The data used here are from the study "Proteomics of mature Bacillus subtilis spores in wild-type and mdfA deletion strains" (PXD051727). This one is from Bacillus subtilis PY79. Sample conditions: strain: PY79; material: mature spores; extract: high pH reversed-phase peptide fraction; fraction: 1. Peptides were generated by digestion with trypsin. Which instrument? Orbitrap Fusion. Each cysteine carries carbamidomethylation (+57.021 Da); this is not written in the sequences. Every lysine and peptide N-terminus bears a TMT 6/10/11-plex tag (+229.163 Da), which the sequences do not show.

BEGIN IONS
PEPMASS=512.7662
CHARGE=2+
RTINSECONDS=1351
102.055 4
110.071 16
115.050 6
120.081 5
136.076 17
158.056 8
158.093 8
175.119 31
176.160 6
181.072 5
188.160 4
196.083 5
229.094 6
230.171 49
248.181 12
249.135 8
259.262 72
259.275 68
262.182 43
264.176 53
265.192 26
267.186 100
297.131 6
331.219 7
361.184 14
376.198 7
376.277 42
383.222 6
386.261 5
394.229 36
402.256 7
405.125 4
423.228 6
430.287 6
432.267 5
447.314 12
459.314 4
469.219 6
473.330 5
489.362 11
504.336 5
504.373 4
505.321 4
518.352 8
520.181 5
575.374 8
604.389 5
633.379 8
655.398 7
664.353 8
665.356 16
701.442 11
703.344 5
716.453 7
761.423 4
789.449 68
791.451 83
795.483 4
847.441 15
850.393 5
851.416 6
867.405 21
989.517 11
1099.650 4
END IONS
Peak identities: 230.171 -> whole tag; 175.119 -> y1; 361.184 -> y3; 664.353 -> b4; 158.093 -> y1-17; 331.219 -> b1; 402.256 -> b2; 120.081 -> Imm-F
Potential peptides: {"TAFDADR": "85%", "something else": "15%"}
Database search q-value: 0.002 | From protein: Serine/threonine-protein kinase PrkC (prkC, O34507) | Organism: Bacillus subtilis | Order not fixed by the main ion series: F3-D4, A5-D6